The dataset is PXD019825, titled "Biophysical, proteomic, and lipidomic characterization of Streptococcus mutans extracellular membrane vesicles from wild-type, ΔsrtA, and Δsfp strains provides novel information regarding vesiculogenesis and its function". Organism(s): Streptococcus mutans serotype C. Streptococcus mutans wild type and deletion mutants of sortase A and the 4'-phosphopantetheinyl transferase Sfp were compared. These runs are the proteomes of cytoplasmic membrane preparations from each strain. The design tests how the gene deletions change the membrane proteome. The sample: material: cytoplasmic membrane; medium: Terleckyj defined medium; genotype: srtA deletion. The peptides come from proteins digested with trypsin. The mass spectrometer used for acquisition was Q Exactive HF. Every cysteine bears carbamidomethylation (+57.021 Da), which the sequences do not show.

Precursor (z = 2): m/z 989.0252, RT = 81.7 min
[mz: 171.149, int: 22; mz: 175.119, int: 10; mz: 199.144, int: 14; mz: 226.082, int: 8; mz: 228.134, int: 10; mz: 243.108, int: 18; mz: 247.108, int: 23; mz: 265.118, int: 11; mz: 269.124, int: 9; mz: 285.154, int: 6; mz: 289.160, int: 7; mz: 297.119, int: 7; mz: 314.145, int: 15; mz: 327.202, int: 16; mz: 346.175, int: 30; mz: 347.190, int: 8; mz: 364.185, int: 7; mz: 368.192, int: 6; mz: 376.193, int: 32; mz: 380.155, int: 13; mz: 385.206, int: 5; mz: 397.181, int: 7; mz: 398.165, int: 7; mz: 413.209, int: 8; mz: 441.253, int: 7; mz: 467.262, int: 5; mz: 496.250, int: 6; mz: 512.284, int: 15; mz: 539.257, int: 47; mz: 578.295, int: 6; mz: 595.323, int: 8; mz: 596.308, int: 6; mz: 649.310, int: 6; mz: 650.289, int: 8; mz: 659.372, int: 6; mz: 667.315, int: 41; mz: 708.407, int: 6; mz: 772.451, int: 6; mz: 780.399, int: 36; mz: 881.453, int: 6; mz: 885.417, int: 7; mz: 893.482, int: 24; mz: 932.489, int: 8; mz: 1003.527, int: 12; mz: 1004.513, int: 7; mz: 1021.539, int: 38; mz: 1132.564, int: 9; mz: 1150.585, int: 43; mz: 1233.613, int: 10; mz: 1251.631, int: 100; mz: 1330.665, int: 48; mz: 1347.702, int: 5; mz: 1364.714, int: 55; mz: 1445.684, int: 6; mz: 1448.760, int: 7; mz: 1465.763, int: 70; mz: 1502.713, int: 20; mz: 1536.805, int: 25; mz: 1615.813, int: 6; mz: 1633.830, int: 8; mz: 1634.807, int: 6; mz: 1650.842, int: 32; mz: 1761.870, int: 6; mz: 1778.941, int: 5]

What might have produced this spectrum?
VVQNATLTEQLLQYSNR
Chance of being right: 0.99

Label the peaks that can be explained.
y10 1251.63
y12 1465.76
y11 1364.71
y4 539.26
y9 1150.59
y5 667.32
y8 1021.54
y6 780.40
y3 376.19
y14 1650.84
y13 1536.81
y7 893.48
a2 171.15
int QN 243.11
b3 327.20
b5 512.28
int QNA 314.15
b2 199.14
y8-H2O 1003.53
y10-H2O 1233.61
y1 175.12
int VQ 228.13
y9-H2O 1132.56
y5-NH3 650.29
b6-H2O 595.32
y14-NH3 1633.83
y2 289.16
y8-NH3 1004.51
b6-NH3 596.31
y15-NH3 1761.87
b7-H2O 708.41
y5-H2O 649.31
Likely interfering peptide: YTVLGDPTEACLNVVAEK, charge 2, m/z 989.99; its peaks: b2 265.12, y3 347.19, b3 364.19, y6 659.37, y7 772.45, y8 932.49, y12 1330.67, y13 1445.68, y14 1502.71